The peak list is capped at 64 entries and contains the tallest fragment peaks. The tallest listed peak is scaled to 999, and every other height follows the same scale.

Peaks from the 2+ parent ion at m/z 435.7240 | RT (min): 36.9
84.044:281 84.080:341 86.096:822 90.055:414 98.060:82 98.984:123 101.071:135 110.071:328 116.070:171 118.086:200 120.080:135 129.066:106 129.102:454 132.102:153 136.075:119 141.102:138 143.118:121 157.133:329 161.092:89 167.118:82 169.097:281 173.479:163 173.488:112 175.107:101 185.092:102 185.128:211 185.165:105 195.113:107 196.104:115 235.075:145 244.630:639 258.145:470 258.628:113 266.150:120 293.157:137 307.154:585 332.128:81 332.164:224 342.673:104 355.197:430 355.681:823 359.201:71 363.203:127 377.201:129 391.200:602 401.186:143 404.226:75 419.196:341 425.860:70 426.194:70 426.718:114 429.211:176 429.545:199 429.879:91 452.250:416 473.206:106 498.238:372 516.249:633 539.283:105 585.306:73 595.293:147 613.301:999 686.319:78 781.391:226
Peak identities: 86.10: imm(L/I); 90.06: y1; 141.10: int. PA-CO; 157.13: a2; 161.09: y2; 167.12: b2-H2O; 169.10: int. PA; 185.09: int. SP; 185.13: b2; 195.11: int. PP; 235.08: int. M(+15.99)S; 258.15: y3; 266.15: int. PPA; 332.13: int. M(+15.99)SP; 332.16: b3; 355.20: y4; 363.20: int. PPPA; 391.20: a4; 401.19: b4-H2O; 419.20: b4; 426.72: p-H2O^2; 452.25: y5; 498.24: b5-H2O; 516.25: b5; 539.28: y6; 585.31: a6; 595.29: b6-H2O; 613.30: b6; 686.32: y7; 781.39: b8
Best hit: ALM(+15.99)SPPPAA
Confidence: almost certain, 99%
Theoretical neutral mass: 869.4317 Da; Mass error: +2.0 ppm; Explained intensity: 56%; Backbone bonds with an ion: 7 of 8; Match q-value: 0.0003; Protein: Forkhead box protein F2 (FOXF2, Q12947); Residues: 26-34; Measured neutral mass: 869.433 Da

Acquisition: Species: Homo sapiens. The sample: run type: fraction series; strain: SK-N-MC expressing HLA-A*02:01; material: cells; health: Ewing sarcoma; treatment: interferon gamma; dose: 100 IU/mL; time: 24 h; extract: HLA class I peptides (bb7.2 immunoprecipitation); fraction: 4. Note that the peptides were measured with no protease digestion. MS2 spectra: HCD, acquired on Orbitrap Fusion.